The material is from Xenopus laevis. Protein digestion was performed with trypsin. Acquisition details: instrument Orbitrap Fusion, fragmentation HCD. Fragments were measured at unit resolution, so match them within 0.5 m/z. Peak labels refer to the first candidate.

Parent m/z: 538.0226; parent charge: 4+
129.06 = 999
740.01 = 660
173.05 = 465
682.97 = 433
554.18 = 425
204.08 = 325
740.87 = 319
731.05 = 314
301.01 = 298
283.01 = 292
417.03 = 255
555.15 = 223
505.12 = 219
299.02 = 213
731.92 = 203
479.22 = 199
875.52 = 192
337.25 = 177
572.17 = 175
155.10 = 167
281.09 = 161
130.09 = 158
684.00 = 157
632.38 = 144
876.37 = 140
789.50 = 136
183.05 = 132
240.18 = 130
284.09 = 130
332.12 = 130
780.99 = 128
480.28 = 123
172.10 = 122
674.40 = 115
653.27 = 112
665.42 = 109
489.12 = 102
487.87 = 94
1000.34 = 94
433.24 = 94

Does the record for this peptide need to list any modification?
None to report.

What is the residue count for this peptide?
20 residues in total.

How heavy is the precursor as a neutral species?
Mass (neutral) 2148.061 Da, computed as (m/z − 1.00728) × 4.

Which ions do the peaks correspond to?
y1-H2O 129.06 | a2 172.10 | b2-NH3 183.05 | y2 204.08 | y4++ 240.18 | b3-H2O 283.01 | b3 301.01 | y3 332.12 | y4 479.22 | b6-H2O 554.18 | b6 572.17 | y11++ 632.38 | b7-H2O 653.27 | y12++ 682.97 | y13++ 740.01 | y14++ 789.50 | y16++ 875.52

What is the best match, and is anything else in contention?
QATVGDVNTDRPGMLDFKGK
Match confidence: 99%

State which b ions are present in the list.
b3 and b6.

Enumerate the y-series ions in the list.
y2, y3, y4, y11, y12, y13, y14 and y16.

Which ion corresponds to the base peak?
The ion y1-H2O accounts for m/z 129.06: the last residue (K), charge 1+ after loss of water.